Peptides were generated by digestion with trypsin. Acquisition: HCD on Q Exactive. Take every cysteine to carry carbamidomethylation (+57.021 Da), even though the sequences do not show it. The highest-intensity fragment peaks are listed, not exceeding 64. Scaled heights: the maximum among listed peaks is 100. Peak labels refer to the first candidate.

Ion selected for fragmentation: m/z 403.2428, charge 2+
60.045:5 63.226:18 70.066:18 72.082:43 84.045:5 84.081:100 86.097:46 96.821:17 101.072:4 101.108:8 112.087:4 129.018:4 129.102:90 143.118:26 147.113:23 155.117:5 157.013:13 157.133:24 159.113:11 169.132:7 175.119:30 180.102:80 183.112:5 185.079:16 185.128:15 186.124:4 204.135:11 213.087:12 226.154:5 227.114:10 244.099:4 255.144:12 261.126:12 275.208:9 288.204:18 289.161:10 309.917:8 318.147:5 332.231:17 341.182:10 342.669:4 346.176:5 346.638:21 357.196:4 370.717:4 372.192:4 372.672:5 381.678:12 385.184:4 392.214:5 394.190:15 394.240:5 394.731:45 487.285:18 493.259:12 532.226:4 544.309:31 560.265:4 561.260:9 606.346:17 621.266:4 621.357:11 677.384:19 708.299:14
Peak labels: {"147.113": "y1", "204.135": "y2", "392.214": "y4", "493.259": "y5", "606.346": "y6", "677.384": "y7", "129.102": "y1-H2O", "186.124": "y2-H2O", "183.112": "b2-NH3", "101.108": "a1", "394.240": "parent-H2O(2+)", "394.731": "parent-NH3(2+)", "60.045": "immonium S", "84.081": "immonium K-NH3", "86.097": "immonium L/I"}
Call: KALTTSGK
Certainty: very strong
Elemental formula: C34H64N10O12 | Share of listed intensity explained: 38% | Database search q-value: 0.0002 | Neutral mass: 804.471 Da | Order not shown by the fragments: T5-S6